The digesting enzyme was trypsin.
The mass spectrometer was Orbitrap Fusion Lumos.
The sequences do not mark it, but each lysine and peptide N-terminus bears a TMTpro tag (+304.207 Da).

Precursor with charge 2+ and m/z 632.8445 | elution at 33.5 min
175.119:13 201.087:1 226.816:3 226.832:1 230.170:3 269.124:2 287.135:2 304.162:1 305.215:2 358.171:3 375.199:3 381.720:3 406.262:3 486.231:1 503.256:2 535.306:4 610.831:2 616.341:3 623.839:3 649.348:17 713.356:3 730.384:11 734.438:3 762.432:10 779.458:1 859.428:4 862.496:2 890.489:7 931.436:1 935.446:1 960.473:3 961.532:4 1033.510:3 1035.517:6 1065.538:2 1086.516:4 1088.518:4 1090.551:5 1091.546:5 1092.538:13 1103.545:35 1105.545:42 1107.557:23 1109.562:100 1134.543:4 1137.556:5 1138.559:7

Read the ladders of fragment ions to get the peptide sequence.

Converting the precursor at m/z 632.8445 (2+) to neutral mass gives 1263.674 Da.

The y-ion series, read from the C-terminus, with a start of 19.018 (water plus a proton):
y1 175.119: +156.101 = R
y2 304.162: +129.043 = E
y3 375.199: +71.037 = A
y4 503.256: +128.057 = Q
y5 616.341: +113.085 = L/I
y6 730.384: +114.043 = N
y7 859.428: +129.044 = E
What remains between the final y ion and the whole peptide (MH+)? 405.25 = T with the terminal +304.21

b ladder, starting at 1.007 for a proton, read from the N-terminus:
b1 406.262: +405.255 = T with the terminal +304.21
b2 535.306: +129.044 = E
b3 649.348: +114.042 = N
b4 762.432: +113.084 = L/I
b5 890.489: +128.057 = Q
b6 961.532: +71.043 = A
From the final b ion to the whole peptide (MH+ minus water): 285.14 = a gap (could be E + R, or V + W, in either order)

The peptide TENLQAER is the match, with a theoretical mass of 1263.674 Da. These steps cannot tell L from I.

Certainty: 0.99
Peaks accounted for:
175.119: y1
304.162: y2
375.199: y3
503.256: y4
616.341: y5
730.384: y6
859.428: y7
406.262: b1
535.306: b2
649.348: b3
762.432: b4
890.489: b5
961.532: b6
287.135: y2-NH3
358.171: y3-NH3
486.231: y4-NH3
713.356: y6-NH3
734.438: a4
862.496: a5
623.839: prec-H2O²⁺
305.215: cleaved tag